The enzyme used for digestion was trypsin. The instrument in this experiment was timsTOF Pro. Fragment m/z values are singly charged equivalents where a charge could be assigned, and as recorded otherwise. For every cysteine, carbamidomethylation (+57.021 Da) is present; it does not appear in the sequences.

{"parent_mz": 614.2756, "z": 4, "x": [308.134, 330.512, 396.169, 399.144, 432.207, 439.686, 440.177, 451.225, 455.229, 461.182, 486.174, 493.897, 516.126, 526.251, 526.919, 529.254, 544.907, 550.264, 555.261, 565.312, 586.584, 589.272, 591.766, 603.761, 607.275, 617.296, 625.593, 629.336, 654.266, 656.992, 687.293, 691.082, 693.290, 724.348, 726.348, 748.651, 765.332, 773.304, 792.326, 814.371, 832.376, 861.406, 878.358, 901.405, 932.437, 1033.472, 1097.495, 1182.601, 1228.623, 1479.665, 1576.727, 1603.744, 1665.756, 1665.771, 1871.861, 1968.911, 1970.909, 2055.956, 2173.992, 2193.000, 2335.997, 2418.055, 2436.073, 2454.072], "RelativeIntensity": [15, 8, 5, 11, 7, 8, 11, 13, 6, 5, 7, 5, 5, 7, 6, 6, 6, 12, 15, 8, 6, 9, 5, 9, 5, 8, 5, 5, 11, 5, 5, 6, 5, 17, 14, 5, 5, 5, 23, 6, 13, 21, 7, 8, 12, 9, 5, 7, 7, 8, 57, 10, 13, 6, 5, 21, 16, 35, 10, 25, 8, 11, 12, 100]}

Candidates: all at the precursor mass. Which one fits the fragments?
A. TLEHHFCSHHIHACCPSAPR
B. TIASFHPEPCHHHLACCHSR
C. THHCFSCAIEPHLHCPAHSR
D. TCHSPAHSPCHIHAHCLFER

D - TCHSPAHSPCHIHAHCLFER.

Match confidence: 99%
Annotation:
396.169 → b7^2+
399.144 → b3
439.686 → b8^2+
451.225 → y3
486.174 → b4
493.897 → y11^3+
526.251 → y12^3+
555.261 → y13^3+
654.266 → b6
693.290 → b12^2+
724.348 → y5
773.304 → b7-H2O
832.376 → y13^2+
861.406 → y6
878.358 → b8
932.437 → y7
1182.601 → y9
1479.665 → y11
1576.727 → y12
1871.861 → y15
1968.911 → y16
2055.956 → y17
2193.000 → y18
2335.997 → y19-NH3
2454.072 → prec